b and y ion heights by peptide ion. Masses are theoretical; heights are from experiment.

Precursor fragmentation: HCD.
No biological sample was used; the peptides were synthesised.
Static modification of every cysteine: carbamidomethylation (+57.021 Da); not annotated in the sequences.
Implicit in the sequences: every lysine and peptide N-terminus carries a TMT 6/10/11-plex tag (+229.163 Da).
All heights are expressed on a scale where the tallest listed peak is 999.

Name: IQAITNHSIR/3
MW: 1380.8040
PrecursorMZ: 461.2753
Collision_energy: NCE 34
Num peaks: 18
175.119 210 y1
256.651 160 y4++
288.203 50 y2
313.672 50 y5++
343.254 180 b1
364.196 70 y6++
375.235 340 y3
420.738 20 y7++
471.313 549 b2
512.294 260 y4
542.350 999 b3
626.337 300 y5
655.434 220 b4
727.385 460 y6
756.482 70 b5
840.469 20 y7
870.525 90 b6
911.506 40 y8

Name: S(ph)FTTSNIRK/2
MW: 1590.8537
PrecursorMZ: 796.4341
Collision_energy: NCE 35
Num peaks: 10
376.276 999 y1
397.169 250 b1
532.377 110 y2
598.353 430 y8++
608.800 70 b8++
645.461 80 y3
846.536 150 y5
947.584 250 y6
1048.631 260 y7
1195.700 320 y8

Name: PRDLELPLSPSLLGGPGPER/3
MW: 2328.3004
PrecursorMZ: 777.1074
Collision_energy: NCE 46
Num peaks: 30
175.119 380 y1
242.166 70 b2++
278.148 20 y5++
299.679 599 b3++
304.162 20 y2
335.169 60 y7++
356.221 120 b4++
401.214 80 y3
420.742 999 b5++
458.236 60 y4
477.285 410 b6++
483.324 80 b2
525.811 509 b7++
555.289 210 y5
598.351 200 b3
612.310 160 y6
669.331 649 y7
711.435 120 b4
782.416 390 y8
840.478 929 b5
895.500 170 y9
936.543 140 b16++
953.562 320 b6
982.532 200 y10
1050.615 30 b7
1079.584 280 y11
1163.699 30 b8
1166.616 120 y12
1250.731 30 b9
1279.700 30 y13